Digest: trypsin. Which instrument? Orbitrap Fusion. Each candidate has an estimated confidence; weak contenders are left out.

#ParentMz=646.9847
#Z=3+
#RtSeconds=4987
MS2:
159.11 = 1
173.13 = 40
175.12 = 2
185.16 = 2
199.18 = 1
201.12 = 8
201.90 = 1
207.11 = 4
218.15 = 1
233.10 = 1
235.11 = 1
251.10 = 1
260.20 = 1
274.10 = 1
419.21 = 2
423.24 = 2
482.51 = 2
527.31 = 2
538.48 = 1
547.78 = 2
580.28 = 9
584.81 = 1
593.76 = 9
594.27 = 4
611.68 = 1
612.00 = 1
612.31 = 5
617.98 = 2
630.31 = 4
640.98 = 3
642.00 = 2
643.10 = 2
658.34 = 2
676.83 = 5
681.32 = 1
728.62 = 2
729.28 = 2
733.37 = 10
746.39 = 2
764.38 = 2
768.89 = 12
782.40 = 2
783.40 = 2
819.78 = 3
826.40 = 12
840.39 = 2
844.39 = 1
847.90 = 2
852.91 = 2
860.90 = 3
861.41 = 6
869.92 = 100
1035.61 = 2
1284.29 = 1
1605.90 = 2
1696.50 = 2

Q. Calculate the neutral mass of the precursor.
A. Applying (m/z − 1.00728) × 3 yields 1937.932 Da.

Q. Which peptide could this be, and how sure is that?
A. SISDALEEKEREEFTR (confidence 0.99)

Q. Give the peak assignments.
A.
173.13 a2
175.12 y1
201.12 b2
274.10 internal SDA
419.21 y6^2
423.24 y3
547.78 y8^2
580.28 y14^3
612.31 y9^2
617.98 y15^3
640.98 p-18^3
676.83 y10^2
681.32 y5
733.37 y11^2
768.89 y12^2
826.40 y13^2
860.90 y14-18^2
861.41 y14-17^2
869.92 y14^2